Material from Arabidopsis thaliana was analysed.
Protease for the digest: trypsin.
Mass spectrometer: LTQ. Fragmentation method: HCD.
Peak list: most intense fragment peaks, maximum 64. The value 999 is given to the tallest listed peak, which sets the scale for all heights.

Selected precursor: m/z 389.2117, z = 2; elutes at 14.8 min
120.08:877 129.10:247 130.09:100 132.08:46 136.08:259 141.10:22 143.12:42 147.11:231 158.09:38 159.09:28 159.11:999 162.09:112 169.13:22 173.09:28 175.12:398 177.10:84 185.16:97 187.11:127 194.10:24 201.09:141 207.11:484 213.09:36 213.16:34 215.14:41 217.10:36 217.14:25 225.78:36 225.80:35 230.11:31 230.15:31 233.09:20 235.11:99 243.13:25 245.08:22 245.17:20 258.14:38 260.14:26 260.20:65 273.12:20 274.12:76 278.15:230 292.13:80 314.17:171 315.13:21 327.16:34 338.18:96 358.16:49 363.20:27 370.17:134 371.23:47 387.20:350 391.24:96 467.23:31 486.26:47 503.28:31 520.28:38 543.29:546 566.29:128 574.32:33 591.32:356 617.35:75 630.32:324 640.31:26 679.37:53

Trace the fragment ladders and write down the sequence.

The precursor at m/z 389.2117 with charge 2+ has a neutral mass of 776.409 Da.

Take water plus a proton (19.018) as the start and read the y series from the C-terminus:
y1 147.11: +128.09 = K
y2 278.15: +131.04 = M
y3 391.24: +113.09 = L/I
y4 520.28: +129.04 = E
y5 591.32: +71.04 = A
Beyond the last y ion, up to the whole peptide (MH+): 186.10 = possibly W, or S + V

The b ladder begins at 1.007 (a proton) and is read from the N-terminus:
b2 187.11: +186.10 = possibly S + V
b3 258.14: +71.03 = A

What the steps support is (186.10 Da)AELMK; they leave the rest open. L = Leu or Ile.

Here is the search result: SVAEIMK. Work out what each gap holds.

SV weighs 186.100, for the gap of 186.10.
Peptide mass: 776.410 Da (calculated).

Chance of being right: 0.98
Interpreted peaks: y1 (147.11) | y2 (278.15) | y3 (391.24) | y4 (520.28) | y5 (591.32) | b2 (187.11) | b3 (258.14) | y1-H2O (129.10) | y1-NH3 (130.09) | y2-H2O (260.14) | a2 (159.11) | a3 (230.15) | int(AEI) (314.17)
Likely interfering peptide: FSGVPDR/2 at m/z 389.20, with y1 (175.12) | b2 (235.11) | b3 (292.13) | y3 (387.20) | y4 (486.26) | y5 (543.29) | y6 (630.32)